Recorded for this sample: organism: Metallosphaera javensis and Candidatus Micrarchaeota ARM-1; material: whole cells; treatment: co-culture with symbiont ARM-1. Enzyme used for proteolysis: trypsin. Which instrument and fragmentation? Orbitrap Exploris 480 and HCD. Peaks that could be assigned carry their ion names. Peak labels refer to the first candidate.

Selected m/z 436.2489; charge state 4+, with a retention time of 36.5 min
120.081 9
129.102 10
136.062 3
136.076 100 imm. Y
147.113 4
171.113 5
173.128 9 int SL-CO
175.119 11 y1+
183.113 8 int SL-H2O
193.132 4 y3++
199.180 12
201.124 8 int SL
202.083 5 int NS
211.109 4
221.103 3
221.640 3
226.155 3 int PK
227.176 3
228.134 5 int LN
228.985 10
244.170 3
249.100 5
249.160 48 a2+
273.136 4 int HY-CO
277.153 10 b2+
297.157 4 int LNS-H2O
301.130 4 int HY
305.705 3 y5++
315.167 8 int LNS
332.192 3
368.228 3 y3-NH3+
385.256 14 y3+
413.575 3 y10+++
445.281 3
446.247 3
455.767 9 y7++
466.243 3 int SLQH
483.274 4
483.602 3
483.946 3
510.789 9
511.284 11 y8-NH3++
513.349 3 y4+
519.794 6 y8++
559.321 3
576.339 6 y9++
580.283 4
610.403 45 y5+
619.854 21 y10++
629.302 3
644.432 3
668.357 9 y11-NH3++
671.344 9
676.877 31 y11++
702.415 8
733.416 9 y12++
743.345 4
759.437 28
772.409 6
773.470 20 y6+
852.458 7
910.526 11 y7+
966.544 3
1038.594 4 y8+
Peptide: LYLNSLQHYPKPLR [0.99]
Mods: none
Cleavages seen: 11 of 13
Neutral mass: 1740.966 Da
Order taken from the database: L1-Y2, P12-L13